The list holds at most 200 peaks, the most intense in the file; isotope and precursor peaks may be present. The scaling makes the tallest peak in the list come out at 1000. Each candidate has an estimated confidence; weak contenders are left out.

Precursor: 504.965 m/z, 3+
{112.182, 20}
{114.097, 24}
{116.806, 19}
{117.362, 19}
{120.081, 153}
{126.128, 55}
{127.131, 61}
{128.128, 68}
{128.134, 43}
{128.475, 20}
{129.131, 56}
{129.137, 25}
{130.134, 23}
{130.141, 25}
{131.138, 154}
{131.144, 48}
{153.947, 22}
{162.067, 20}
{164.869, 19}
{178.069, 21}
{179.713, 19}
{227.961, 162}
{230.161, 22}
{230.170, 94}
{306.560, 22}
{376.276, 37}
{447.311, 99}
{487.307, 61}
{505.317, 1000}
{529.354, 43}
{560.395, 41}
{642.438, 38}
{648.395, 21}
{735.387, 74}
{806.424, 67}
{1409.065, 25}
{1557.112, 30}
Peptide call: (+229.16)-ATGFEAFLAK(+229.16) (99%)
PTMs: a TMT 6/10/11-plex tag on the N-terminus and a TMT 6/10/11-plex tag on K10
Molecular formula: C66[13C]8H115N13[15N]2O18
Theoretical neutral mass: 1511.8754 Da
Intensity explained: 41%
Bond coverage: 5 of 9
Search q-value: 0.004
Protein: 2-oxoglutarate dehydrogenase, mitochondrial (Ogdh1, A8JNU6)
Precursor neutral mass: 1511.873 Da
Residues the ladder does not order: A1-E5
Assignments: 120.081 [Imm-F], 126.128 [tag reporter], 127.131 [tag reporter], 128.128 [tag reporter], 128.134 [tag reporter], 129.131 [tag reporter], 129.137 [tag reporter], 130.134 [tag reporter], 130.141 [tag reporter], 131.138 [tag reporter], 131.144 [tag reporter], 230.170 [tag ion], 376.276 [y1], 447.311 [y2], 560.395 [y3], 735.387 [b5], 806.424 [b6]

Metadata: This one is from Drosophila melanogaster. The study asks how the Cul4-DDB1 substrate receptor BRWD3 controls H3K4 methylation in Drosophila. Anti-HA immunoprecipitates from embryos expressing BRWD3-HA and from Oregon-R control embryos (three biological replicates each) were TMT-labelled, pooled and analysed together to find BRWD3 interactors. Sample details: material: embryos; time: 18-24 h after egg laying; extract: anti-HA immunoprecipitation; mixed conditions: BRWD3-HA IP and Oregon-R control IP, 3 replicates each. Protease used: trypsin. Instrument and fragmentation method: Orbitrap Fusion, HCD.